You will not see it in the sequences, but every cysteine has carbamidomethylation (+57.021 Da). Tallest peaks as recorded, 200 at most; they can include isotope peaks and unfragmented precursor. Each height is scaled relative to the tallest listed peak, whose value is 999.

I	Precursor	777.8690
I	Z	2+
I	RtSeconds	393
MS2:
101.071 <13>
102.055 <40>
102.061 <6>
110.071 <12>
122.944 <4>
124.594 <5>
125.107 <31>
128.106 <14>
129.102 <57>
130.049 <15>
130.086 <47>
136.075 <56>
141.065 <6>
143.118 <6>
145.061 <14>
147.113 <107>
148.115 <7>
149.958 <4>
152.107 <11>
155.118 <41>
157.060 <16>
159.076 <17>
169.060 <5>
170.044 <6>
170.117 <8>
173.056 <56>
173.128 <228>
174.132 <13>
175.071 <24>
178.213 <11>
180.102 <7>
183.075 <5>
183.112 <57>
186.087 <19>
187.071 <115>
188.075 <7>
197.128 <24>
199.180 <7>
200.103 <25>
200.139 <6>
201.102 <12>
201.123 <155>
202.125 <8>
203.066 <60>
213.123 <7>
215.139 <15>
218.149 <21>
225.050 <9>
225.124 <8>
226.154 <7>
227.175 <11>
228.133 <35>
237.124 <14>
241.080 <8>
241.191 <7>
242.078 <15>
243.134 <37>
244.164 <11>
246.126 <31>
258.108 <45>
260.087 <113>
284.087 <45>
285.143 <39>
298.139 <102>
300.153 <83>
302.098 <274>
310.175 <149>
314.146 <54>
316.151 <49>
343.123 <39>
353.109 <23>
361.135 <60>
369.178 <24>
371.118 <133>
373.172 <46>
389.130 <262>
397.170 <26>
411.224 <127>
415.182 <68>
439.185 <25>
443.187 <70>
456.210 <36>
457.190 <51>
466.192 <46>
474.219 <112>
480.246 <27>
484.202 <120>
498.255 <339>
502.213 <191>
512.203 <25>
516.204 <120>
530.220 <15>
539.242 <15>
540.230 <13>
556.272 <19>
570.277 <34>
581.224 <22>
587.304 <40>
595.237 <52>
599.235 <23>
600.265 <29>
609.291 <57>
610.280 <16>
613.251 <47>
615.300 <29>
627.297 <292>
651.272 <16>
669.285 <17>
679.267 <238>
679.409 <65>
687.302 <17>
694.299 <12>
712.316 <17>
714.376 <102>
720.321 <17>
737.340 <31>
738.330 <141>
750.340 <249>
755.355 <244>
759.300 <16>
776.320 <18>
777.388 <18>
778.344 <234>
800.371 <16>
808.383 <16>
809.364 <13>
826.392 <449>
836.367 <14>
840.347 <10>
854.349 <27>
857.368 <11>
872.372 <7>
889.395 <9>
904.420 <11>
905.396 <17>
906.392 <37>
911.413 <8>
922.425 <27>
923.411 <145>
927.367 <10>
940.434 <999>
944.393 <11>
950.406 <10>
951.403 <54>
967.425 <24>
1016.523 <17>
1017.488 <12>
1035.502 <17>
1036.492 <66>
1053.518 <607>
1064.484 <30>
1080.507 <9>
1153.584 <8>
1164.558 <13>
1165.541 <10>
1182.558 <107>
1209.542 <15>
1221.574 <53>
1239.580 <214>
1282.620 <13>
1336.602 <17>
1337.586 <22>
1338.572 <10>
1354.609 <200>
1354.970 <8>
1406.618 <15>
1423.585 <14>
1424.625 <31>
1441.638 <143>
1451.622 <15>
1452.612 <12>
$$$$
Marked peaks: 147.113: y1+, 310.175: y2+, 411.224: y3+, 498.255: y4+, 627.297: y5+, 755.355: y6+, 826.392: y7+, 940.434: y8+, 1053.518: y9+, 1182.558: y10+, 1239.580: y11+, 1354.609: y12+, 1441.638: y13+, 201.123: b2+, 316.151: b3+, 373.172: b4+, 502.213: b5+, 615.300: b6+, 800.371: b8+, 129.102: y1-H2O+, 130.086: y1-NH3+, 480.246: y4-H2O+, 609.291: y5-H2O+, 737.340: y6-H2O+, 738.330: y6-NH3+, 808.383: y7-H2O+, 809.364: y7-NH3+, 922.425: y8-H2O+, 923.411: y8-NH3+, 1035.502: y9-H2O+, 1036.492: y9-NH3+, 1164.558: y10-H2O+, 1165.541: y10-NH3+, 1221.574: y11-H2O+, 1336.602: y12-H2O+, 1337.586: y12-NH3+, 1424.625: y13-NH3+, 183.112: b2-H2O+, 298.139: b3-H2O+, 484.202: b5-H2O+, 712.316: b7-NH3+, 911.413: b9-NH3+, 173.128: a2+, 474.219: a5+, 587.304: a6+, 145.061: int. DG-CO, 159.076: int. GE-CO, 169.060: int. GE-H2O, 173.056: int. DG, 175.071: int. SD-CO, 186.087: int. NA, 187.071: int. GE, 200.103: int. AQ, 200.139: int. IN-CO, 203.066: int. SD, 215.139: int. EI-CO, 225.124: int. EI-H2O, 228.133: int. IN, 242.078: int. SDG-H2O, 243.134: int. EI, 258.108: int. QE, 260.087: int. SDG, 284.087: int. DGE-H2O, 300.153: int. GEI, 302.098: int. DGE, 314.146: int. NAQ, 389.130: int. SDGE, 415.182: int. DGEI, 443.187: int. NAQE, 101.071: Q immonium, 102.055: E immonium, 136.075: Y immonium, 148.115: y1+ isotope, 174.132: a2+ isotope, 188.075: int. GE isotope, 202.125: b2+ isotope
Best candidate: LSDGEINAQESTYK (99%)
Mods: none | Molecular formula: C65H103N17O27 | Mass error: +1.6 ppm | Bond coverage: 13 of 13 | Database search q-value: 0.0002 | Observed mass: 1553.723 Da

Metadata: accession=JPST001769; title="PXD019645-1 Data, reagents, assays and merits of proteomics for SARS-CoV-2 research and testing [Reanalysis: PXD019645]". Digested with trypsin. Recorded on Orbitrap Fusion Lumos.